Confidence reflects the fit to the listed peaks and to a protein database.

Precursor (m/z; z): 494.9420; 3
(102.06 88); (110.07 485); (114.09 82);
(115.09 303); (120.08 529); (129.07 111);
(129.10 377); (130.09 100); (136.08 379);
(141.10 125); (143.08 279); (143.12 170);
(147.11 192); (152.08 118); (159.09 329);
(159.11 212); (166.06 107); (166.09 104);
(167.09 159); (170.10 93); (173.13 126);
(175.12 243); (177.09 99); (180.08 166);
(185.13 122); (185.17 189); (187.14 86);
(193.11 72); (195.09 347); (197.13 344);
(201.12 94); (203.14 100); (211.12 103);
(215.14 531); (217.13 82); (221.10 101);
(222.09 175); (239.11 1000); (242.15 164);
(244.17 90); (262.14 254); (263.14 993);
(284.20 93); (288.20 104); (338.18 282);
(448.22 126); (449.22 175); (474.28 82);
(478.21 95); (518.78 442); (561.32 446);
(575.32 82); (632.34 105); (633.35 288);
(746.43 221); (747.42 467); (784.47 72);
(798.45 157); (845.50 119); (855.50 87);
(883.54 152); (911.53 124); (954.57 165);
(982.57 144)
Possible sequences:
#1 THVESLRVNLAPF	near certain, 99%
Mods: none; Chemical formula: C67H107N19O19; Calculated mass: 1481.7991 Da; Share of listed intensity explained: 30%; Termini: one end was not made by the enzyme
Fragment matches: {"166.09": "y1", "263.14": "y2", "239.11": "b2", "338.18": "b3", "518.78": "b9²⁺", "575.32": "b10²⁺", "221.10": "b2-H2O", "211.12": "a2", "102.06": "imm(E)", "110.07": "imm(H)", "120.08": "imm(F)"}

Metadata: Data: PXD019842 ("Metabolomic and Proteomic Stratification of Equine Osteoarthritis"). The sample was taken from Equus caballus. Conditions of this sample: material: synovial fluid; extract: ProteoMiner depleted. Proteins were subjected to digestion with trypsin. Instrument: Q Exactive.